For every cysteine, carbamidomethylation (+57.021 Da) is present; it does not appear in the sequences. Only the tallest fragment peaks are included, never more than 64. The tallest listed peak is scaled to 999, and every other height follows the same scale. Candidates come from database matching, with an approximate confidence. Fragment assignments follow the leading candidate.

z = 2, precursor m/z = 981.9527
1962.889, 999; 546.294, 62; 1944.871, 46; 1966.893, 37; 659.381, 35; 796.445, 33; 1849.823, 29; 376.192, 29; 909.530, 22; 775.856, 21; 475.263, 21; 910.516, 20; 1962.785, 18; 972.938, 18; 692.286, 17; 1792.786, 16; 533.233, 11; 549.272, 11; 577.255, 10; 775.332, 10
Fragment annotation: 376.19 is y3; 475.26 is y4; 546.29 is y5; 659.38 is y6; 796.45 is y7; 909.53 is y8; 1792.79 is y15; 1849.82 is y16; 577.26 is b5; 692.29 is b6; 972.94 is precursor-H2O++; 1962.89 is precursor
ID: LGQDYDCSDIHLAVNSR
P(correct): 99%
Chemical formula: C81H127N25O30S; Mass error: +0.4 ppm; Intensity explained: 88%; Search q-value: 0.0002; Protein: Twitching motility protein (Amuc_0165, B2ULW5); Order taken from the database: Q3-Y5, C7-D9, N15-R17

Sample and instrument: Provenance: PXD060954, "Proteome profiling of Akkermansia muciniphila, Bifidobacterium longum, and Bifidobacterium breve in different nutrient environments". Biological source: Akkermansia muciniphila ATCC BAA-835. The sample: strain: ATCC BAA-835; treatment: monoculture; medium: BHI base medium; material: cell pellet; time: 24 h. The protease here was trypsin. Acquisition instrument: timsTOF Pro.